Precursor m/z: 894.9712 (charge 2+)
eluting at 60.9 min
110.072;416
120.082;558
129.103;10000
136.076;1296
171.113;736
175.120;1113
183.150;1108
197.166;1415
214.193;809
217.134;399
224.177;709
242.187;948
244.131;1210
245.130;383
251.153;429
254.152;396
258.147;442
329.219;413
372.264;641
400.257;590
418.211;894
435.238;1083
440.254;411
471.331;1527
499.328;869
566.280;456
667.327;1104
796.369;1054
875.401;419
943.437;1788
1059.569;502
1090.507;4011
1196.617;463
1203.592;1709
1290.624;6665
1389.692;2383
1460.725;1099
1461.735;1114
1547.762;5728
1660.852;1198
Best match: KISAVSIFFETMPYR
Confidence in the match: 99%
Modifications: none | Matched intensity: 70%
Fragment matches: {"y1 +R": 175.120, "y3 +PY": 435.238, "y4 +M": 566.280, "y5 +T": 667.327, "y6 +E": 796.369, "y7 +F": 943.437, "y8 +F": 1090.507, "y9 +I": 1203.592, "y10 +S": 1290.624, "y11 +V": 1389.692, "y12 +A": 1460.725, "y13 +S": 1547.762, "y14 +I": 1660.852, "b2 +KI": 242.187, "b3 +S": 329.219, "b4 +A": 400.257, "b5 +V": 499.328, "y3-NH3": 418.211, "b2-H2O": 224.177, "a2": 214.193, "a4": 372.264, "a5": 471.331, "internal-AV": 171.113, "internal-SAV": 258.147, "F immonium": 120.082, "Y immonium": 136.076, "y12 13C": 1461.735}

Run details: Proteins were cut into peptides with trypsin. Fragmentation was carried out by HCD.